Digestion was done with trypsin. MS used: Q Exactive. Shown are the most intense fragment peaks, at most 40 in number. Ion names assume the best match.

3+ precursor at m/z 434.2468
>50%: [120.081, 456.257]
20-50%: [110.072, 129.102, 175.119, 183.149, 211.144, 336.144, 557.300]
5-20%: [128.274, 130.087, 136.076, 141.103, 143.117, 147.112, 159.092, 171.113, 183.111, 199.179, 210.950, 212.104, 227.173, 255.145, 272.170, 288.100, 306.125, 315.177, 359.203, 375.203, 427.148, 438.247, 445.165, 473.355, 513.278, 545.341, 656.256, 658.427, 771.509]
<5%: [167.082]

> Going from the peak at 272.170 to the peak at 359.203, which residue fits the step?
Observed difference: 87.033. Matching residue: serine (S). Residue mass: 87.032.

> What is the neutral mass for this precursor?
(m/z − 1.00728) × 3 = 1299.719 Da.

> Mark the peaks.
immonium F = 120.081, a2 = 143.117, b2 = 171.113, y1 = 175.119, y2-NH3 = 255.145, y2 = 272.170, y3 = 359.203, y4-H2O = 438.247, y4 = 456.257, y5 = 557.300

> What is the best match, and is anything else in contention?
VAVLDFVTPSPR
Match probability: 99%

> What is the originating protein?
thioredoxin-disulfide reductase (NADPH) (Trxr-1, A0A7M6W8H4), residues 79 to 90.

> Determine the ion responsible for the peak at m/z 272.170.
For m/z 272.170, the assignment is y2: the last 2 residues (PR), charge 1+.

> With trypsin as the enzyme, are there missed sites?
No, none.